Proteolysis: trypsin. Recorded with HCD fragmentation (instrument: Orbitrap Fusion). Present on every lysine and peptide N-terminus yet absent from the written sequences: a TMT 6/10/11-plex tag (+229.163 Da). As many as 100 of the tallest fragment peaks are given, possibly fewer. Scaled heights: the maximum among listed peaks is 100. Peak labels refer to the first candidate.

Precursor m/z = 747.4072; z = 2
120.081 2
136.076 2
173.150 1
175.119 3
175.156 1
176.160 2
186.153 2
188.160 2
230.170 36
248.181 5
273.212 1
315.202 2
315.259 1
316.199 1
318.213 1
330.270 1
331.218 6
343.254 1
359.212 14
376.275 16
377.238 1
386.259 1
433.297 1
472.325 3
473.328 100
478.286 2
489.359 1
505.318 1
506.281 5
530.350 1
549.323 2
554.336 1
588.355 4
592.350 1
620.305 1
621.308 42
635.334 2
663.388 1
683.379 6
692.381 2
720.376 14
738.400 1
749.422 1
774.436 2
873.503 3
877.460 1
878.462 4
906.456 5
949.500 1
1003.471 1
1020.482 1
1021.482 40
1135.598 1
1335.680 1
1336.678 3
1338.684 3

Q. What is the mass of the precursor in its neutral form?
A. 1492.800 Da = 2 × (m/z − 1.00728).

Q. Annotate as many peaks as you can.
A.
376.275	y1
473.328	y2
588.355	y3
774.436	y4
873.503	y5
1135.598	y7
359.212	b1
506.281	b2
621.308	b3
720.376	b4
906.456	b5
1021.482	b6
1003.471	b6-18
331.218	a1
478.286	a2
692.381	a4
878.462	a5
738.400	prec-18^2
120.081	F immonium
230.170	tag ion

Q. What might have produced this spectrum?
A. EFDVWDPK
Match probability: 99%
Also possible: none

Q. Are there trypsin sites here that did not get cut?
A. Count: 0.

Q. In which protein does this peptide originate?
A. Dol-P-Glc:Glc(2)Man(9)GlcNAc(2)-PP-Dol alpha-1,2-glucosyltransferase (Alg10, Q8T8L8), residues 48 to 55 (not unique: other genes encoding it, 1).